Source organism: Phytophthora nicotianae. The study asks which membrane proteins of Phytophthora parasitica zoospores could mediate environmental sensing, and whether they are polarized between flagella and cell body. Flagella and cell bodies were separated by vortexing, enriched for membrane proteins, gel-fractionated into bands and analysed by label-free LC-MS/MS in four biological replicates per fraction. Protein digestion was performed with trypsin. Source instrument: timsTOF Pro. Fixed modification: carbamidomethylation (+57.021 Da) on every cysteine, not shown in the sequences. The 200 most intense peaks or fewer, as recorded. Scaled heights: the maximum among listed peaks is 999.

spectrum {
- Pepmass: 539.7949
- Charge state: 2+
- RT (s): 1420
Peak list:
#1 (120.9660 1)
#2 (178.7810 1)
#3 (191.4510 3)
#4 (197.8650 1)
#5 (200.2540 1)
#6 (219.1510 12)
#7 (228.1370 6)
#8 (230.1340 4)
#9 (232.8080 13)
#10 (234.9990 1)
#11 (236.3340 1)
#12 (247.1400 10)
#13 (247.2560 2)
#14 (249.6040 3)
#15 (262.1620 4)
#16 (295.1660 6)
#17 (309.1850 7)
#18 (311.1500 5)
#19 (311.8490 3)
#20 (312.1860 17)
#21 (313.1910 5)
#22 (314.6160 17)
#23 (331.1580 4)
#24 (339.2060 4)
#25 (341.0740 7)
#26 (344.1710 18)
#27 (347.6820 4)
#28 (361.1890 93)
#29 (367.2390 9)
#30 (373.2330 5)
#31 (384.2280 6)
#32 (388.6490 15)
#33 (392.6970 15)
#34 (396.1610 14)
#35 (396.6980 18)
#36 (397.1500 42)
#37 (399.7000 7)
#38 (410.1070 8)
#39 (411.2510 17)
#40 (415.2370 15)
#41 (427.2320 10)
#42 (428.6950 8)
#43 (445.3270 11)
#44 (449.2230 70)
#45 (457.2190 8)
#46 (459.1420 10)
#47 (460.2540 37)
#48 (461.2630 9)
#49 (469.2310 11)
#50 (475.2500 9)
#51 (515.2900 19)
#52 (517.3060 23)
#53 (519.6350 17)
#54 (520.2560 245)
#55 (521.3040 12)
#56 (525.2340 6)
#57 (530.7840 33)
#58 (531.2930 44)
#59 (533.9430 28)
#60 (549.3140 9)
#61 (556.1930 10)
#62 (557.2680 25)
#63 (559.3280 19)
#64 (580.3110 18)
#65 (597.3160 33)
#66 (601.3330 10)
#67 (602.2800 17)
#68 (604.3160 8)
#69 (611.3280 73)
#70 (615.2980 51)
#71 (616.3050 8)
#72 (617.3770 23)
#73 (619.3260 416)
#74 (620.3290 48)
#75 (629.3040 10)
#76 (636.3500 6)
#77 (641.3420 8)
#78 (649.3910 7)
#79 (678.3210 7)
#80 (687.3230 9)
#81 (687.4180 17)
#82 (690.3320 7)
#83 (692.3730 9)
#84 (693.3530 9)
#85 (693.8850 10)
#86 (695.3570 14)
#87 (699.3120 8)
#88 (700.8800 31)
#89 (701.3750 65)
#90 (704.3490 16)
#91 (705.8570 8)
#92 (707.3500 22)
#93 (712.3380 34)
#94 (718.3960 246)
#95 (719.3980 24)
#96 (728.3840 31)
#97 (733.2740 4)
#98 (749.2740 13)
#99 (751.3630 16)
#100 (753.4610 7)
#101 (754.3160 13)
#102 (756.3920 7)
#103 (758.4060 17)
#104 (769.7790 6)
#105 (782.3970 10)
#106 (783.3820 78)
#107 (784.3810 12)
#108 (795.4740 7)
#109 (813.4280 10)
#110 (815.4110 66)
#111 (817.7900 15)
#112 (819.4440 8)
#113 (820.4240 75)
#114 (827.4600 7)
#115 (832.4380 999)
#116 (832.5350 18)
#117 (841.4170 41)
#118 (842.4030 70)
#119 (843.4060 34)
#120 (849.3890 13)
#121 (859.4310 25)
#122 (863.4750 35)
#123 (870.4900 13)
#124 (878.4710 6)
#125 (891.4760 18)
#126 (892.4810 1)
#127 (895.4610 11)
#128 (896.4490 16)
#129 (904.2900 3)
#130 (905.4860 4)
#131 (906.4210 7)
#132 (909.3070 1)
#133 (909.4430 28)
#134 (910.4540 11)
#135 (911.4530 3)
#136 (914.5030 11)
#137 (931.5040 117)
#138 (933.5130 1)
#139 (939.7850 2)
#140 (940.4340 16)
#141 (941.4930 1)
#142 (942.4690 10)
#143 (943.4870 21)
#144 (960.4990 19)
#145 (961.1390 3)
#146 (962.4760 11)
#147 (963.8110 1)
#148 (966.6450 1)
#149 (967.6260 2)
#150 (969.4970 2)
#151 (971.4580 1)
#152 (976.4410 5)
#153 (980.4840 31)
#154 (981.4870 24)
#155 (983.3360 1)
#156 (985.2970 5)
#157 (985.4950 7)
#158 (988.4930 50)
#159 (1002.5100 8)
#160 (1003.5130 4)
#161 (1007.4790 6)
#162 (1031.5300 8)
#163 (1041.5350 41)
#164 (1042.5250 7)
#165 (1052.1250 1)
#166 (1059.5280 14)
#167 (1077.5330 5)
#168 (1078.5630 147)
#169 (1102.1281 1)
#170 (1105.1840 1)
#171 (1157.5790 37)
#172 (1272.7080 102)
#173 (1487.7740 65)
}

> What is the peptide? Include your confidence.
FVNVVAGMGGK (prob. 99%)

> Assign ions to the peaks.
219.1510 = a2 | 228.1370 = int. VAG | 313.1910 = int. VNV | 361.1890 = b3 | 384.2280 = int. NVVA | 449.2230 = y5 | 460.2540 = b4 | 520.2560 = y6 | 530.7840 = precursor-H2O 2+ | 559.3280 = b5 | 619.3260 = y7 | 620.3290 = y7 M+1 | 701.3750 = y8-NH3 | 718.3960 = y8 | 719.3980 = y8 M+1 | 815.4110 = y9-NH3 | 832.4380 = y9 | 931.5040 = y10